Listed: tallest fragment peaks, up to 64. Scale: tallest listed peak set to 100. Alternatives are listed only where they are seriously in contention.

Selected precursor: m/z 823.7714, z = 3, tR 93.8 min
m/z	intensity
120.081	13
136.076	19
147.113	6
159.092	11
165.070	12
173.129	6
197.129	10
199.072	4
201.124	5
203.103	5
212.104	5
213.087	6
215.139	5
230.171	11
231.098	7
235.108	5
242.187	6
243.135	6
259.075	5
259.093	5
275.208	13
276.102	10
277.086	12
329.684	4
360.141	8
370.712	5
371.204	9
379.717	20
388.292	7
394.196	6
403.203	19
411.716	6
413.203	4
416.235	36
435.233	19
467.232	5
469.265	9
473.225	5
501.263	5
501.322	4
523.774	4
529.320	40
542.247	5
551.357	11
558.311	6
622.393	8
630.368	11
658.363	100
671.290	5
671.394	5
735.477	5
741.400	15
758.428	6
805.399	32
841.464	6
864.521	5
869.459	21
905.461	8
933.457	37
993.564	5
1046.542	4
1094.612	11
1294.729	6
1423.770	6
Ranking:
1. [+229.1629]-ADLEM[+15.9949]QIESLK[+229.1629]EELAYL | 0.90
Monoisotopic mass: 2468.3126 Da; Precursor error: -8.2 ppm; Intensity explained: 56%; Protein: Keratin, type I cytoskeletal 14 (KRT14, P02533); Protein positions: 233-249; Neutral mass: 2468.292 Da; Residues the ladder does not order: A1-D2, E8-L17
Fragment ions: 136.076 immonium Y, 173.129 SL-CO internal, 201.124 SL internal, 215.139 LE-CO internal, 230.171 intact tag, 231.098 EE-CO internal, 235.108 AY internal, 243.135 LE internal, 259.075 EM[+15.9949]-H2O internal, 259.093 EE internal, 276.102 M[+15.9949]Q internal, 277.086 EM[+15.9949] internal, 416.235 b2+, 501.322 a3+, 529.320 b3+, 630.368 a4+, 658.363 b4+, 741.400 b5-CH4SO+, 805.399 b5+, 869.459 b6-CH4SO+, 905.461 a6+, 933.457 b6+, 1046.542 b7+

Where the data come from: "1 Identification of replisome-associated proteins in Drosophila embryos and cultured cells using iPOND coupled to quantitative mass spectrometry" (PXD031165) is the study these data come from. Derived from Drosophila melanogaster. Digest: trypsin. Fragmentation was carried out by HCD.